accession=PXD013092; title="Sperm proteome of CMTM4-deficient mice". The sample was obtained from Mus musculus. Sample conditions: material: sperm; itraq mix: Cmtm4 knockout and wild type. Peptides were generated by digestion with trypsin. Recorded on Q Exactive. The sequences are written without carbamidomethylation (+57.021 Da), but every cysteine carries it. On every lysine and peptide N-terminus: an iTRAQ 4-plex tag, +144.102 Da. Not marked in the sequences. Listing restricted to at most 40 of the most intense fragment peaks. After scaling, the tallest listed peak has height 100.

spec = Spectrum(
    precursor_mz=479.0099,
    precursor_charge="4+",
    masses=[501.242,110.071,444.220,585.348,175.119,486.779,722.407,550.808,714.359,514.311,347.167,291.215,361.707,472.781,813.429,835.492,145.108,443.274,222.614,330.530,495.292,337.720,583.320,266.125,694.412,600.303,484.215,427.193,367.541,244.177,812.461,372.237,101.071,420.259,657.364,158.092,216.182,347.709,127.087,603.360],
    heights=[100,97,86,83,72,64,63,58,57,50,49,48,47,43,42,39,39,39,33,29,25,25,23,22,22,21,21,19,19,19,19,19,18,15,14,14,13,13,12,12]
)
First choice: VQAAAHIHQVNVGPGDR (0.99)
Theoretical neutral mass: 1912.0149 Da | Precursor mass error: -2.3 ppm | Organism: Mus musculus | Residues the ladder does not order: G15-D16
Interpreted peaks:
101.071  Imm-Q
110.071  Imm-H
145.108  cleaved tag
158.092  y1-NH3
175.119  y1
216.182  a1
222.614  y4++
244.177  b1
266.125  HQ internal
347.167  y3
361.707  b6++
367.541  b9+++
372.237  b2
427.193  y4-NH3
443.274  b3
444.220  y4
484.215  y5-NH3
486.779  b8++
501.242  y5
514.311  b4
550.808  b9++
585.348  b5
657.364  b11++
694.412  a6
714.359  y7
722.407  b6
813.429  y8
835.492  b7